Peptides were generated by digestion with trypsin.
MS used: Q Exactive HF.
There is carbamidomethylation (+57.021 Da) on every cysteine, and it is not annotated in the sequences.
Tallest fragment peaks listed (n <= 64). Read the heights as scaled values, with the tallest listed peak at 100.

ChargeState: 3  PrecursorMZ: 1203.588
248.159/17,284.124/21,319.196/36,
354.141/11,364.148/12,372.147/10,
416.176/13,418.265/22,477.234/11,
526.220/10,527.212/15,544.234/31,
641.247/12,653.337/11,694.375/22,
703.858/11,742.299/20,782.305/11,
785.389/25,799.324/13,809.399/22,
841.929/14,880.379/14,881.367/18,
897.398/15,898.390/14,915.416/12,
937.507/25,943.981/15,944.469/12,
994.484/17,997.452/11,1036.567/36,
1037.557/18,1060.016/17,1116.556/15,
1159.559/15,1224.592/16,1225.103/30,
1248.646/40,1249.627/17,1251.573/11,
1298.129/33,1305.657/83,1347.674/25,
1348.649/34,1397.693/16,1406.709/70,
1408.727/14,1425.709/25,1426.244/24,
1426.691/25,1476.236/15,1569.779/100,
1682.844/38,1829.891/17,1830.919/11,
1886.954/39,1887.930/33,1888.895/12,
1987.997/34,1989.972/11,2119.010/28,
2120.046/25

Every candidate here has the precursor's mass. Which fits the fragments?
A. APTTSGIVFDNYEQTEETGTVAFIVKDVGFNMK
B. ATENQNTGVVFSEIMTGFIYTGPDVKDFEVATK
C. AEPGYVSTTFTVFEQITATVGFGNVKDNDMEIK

B = ATENQNTGVVFSEIMTGFIYTGPDVKDFEVATK. Matched b and y ion counts: 1 for A, 31 for B and 0 for C.

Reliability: very strong
Peak identities: 248.159 = y2, 284.124 = b3-H2O, 319.196 = y3, 354.141 = internal-ENQ-H2O, 364.148 = internal-FSE, 372.147 = internal-ENQ, 416.176 = b4, 418.265 = y4, 477.234 = internal-FSEI, 526.220 = b5-H2O, 527.212 = b5-NH3, 544.234 = b5, 641.247 = b6-NH3, 653.337 = y12²⁺, 694.375 = y6, 703.858 = y13²⁺, 742.299 = b7-NH3, 785.389 = y14²⁺, 799.324 = b8-NH3, 809.399 = y7, 841.929 = y15²⁺, 897.398 = b9-H2O, 898.390 = b9-NH3, 915.416 = b9, 937.507 = y8, 943.981 = y17²⁺, 994.484 = y18²⁺, 997.452 = b10-NH3, 1036.567 = y9, 1060.016 = y19²⁺, 1116.556 = y20²⁺, 1224.592 = y22²⁺, 1225.103 = y22²⁺ iso1, 1248.646 = y11, 1298.129 = y23²⁺, 1305.657 = y12, 1347.674 = y24²⁺, 1406.709 = y13, 1425.709 = y26²⁺, 1476.236 = y27²⁺, 1569.779 = y14, 1682.844 = y15, 1886.954 = y17, 1987.997 = y18, 2119.010 = y19